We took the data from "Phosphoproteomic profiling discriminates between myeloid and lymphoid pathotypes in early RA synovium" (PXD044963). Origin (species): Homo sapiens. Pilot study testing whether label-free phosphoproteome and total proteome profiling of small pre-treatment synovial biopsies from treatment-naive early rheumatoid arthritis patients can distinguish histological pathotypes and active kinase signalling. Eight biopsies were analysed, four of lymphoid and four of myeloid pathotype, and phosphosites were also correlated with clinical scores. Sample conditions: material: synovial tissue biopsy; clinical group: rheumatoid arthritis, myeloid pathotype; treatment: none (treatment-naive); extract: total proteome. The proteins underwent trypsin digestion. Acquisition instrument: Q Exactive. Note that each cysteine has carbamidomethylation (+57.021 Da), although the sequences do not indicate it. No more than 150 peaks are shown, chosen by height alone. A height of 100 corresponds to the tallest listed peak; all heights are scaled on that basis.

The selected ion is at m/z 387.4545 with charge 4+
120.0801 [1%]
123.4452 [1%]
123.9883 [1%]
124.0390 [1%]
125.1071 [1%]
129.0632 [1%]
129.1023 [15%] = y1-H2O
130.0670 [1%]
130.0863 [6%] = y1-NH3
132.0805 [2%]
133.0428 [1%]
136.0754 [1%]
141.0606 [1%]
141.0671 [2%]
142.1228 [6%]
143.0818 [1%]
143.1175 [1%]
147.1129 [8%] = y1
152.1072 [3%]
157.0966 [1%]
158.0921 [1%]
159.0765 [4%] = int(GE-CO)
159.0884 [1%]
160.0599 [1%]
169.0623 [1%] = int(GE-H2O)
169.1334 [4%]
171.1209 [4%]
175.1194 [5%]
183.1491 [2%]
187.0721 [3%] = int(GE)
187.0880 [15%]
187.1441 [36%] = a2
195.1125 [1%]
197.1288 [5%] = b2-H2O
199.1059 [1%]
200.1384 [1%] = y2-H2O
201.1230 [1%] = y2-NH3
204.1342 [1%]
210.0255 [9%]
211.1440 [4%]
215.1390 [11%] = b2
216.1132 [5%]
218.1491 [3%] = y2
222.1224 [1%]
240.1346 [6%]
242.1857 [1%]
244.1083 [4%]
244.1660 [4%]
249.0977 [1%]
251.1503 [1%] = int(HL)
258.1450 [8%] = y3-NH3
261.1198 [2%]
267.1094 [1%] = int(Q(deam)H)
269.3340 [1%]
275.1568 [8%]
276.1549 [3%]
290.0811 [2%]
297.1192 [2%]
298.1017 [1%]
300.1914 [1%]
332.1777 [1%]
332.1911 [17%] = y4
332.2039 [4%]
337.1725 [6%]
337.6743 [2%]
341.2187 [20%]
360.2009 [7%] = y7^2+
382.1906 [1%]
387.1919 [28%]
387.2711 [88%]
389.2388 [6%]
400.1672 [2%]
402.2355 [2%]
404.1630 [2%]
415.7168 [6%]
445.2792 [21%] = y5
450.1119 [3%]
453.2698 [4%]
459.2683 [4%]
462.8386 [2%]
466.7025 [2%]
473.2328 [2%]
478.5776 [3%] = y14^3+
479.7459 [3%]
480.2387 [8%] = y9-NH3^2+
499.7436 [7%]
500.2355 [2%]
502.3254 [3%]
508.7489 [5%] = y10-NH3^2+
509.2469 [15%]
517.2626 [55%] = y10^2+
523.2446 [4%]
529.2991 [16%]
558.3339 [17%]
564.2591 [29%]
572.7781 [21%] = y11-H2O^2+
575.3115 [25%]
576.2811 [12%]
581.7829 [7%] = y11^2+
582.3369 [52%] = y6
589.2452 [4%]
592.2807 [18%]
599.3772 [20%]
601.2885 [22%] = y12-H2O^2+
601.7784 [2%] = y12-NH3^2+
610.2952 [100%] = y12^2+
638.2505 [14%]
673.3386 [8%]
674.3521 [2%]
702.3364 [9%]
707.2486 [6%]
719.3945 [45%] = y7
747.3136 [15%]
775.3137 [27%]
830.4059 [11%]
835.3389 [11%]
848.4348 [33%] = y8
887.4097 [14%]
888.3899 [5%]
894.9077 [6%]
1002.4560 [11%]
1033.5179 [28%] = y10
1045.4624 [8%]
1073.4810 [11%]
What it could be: {"LTIGEGQQ(deam)HHLGGAK": "moderate, 70%", "LTIGEGQ(deam)QHHLGGAK": "very weak, 25%"}
Same sequence; the site is what is uncertain.
Species: Homo sapiens